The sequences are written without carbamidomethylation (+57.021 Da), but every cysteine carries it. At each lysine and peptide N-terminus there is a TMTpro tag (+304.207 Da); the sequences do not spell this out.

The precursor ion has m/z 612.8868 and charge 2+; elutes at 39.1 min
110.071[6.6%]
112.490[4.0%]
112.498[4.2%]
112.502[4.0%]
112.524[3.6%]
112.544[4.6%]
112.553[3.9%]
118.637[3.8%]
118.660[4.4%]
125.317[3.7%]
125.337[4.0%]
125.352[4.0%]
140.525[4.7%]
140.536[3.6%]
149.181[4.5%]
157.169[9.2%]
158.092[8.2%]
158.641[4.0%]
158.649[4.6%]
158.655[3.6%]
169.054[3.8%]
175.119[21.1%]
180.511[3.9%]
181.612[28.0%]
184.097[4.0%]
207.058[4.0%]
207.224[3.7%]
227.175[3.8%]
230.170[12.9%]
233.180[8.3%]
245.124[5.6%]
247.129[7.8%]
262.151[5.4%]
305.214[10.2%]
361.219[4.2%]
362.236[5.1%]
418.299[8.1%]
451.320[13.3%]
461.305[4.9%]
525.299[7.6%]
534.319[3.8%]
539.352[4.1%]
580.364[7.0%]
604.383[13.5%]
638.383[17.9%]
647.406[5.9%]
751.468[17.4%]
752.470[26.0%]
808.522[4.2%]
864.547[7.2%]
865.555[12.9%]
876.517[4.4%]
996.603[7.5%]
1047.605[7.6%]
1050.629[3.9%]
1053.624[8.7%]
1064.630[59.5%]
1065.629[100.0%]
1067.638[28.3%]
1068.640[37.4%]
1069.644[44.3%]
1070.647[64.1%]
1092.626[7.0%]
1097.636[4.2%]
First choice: GYLIIVSR
ID confidence: 0.90
Share of listed intensity explained: 15%
Bond coverage: 7 of 7
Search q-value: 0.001
Protein match: Vacuolar protein sorting-associated protein 11 homolog (VPS11, Q9H270)
Residues: 281-288
Species: Homo sapiens
Observed mass: 1223.759 Da
Order taken from the database: none
What each peak is: 175.119: y1, 262.151: y2, 361.219: y3, 362.236: b1, 525.299: b2, 638.383: b3, 751.468: b4, 864.547: b5, 158.092: y1-NH3, 245.124: y2-NH3, 305.214: tag ion

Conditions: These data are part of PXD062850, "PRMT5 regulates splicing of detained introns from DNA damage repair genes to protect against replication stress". The sample under study is from Homo sapiens. Experimental condition: material: Merkel cell carcinoma cells. The enzyme used for digestion was trypsin. The measurements used Orbitrap Eclipse as the mass spectrometer and HCD for fragmentation.